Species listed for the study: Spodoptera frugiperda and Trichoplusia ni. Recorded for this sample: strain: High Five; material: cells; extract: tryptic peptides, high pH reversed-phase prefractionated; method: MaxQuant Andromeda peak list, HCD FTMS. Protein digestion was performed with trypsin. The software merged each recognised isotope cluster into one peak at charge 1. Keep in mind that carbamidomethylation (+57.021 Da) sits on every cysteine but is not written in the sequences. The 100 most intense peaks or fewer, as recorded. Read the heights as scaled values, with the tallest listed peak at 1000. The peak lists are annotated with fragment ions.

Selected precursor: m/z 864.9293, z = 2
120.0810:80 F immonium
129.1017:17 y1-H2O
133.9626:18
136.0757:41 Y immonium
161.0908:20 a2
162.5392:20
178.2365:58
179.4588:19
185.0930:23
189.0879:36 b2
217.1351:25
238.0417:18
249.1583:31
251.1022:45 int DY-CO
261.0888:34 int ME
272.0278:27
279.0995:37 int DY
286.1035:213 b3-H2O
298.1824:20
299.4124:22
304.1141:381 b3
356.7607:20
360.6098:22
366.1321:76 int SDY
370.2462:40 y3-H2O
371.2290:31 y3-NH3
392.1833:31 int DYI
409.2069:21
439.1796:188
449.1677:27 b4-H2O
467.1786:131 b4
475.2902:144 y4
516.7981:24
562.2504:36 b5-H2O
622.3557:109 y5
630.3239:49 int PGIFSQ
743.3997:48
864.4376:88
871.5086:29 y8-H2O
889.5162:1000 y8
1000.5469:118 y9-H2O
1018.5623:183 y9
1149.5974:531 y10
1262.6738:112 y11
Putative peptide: TSDYIMEPGIFSQLK, probability 0.99
Molecular formula: C78H121N17O25S
Intensity explained: 84%
Backbone bonds with an ion: 8 of 14
Species: Trichoplusia ni
Measured neutral mass: 1727.844 Da
Residues whose order the peaks leave open: T1-S2, P8-I10, S12-K15